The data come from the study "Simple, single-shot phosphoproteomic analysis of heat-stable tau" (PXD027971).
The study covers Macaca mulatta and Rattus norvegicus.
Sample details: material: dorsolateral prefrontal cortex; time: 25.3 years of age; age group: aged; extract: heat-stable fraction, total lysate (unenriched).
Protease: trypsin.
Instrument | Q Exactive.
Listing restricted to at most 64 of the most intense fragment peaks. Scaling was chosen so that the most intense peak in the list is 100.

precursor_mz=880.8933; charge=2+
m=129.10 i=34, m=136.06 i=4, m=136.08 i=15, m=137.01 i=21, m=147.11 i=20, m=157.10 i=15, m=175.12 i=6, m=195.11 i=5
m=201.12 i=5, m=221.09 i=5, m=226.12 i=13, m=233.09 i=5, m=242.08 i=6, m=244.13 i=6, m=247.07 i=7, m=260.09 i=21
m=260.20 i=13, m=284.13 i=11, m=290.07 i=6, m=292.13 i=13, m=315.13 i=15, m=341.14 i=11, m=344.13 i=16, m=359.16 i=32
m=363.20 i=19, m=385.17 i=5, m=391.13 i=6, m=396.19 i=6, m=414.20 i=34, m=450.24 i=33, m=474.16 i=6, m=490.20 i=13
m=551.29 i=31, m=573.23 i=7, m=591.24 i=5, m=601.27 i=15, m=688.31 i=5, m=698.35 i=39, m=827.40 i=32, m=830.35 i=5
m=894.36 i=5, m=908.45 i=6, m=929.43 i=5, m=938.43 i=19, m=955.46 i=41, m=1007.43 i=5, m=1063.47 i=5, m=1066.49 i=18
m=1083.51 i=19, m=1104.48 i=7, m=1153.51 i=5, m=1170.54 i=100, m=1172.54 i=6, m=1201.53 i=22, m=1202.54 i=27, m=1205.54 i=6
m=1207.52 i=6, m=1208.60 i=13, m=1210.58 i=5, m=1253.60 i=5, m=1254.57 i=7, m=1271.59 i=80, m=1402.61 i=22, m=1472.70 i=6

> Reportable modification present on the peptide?
No modifications to list.

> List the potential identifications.
VGSDMTSQQEFTSCLK, 0.99

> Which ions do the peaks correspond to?
147.11 y1; 260.20 y2; 363.20 y3; 450.24 y4; 551.29 y5; 698.35 y6; 827.40 y7; 955.46 y8; 1083.51 y9; 1170.54 y10; 1271.59 y11; 157.10 b2; 244.13 b3; 359.16 b4; 490.20 b5; 591.24 b6; 938.43 y8-NH3; 1066.49 y9-NH3; 1254.57 y11-NH3; 226.12 b3-H2O; 341.14 b4-H2O; 573.23 b6-H2O; 129.10 a2; 233.09 int MT; 242.08 int GSD-H2O; 247.07 int DM; 260.09 int GSD; 391.13 int GSDM

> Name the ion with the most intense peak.
The ion observed at m/z 1170.54 is y10. It represents the last 10 residues (SQQEFTSCLK), charge 1+.

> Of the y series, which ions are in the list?
y1, y2, y3, y4, y5, y6, y7, y8, y9, y10 and y11.

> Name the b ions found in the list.
b2, b3, b4, b5 and b6.

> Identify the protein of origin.
Peroxisomal biogenesis factor 19 (PEX19, H9ERK8, Macaca mulatta), residues 115 to 130 (other genes whose proteins hold it: 1).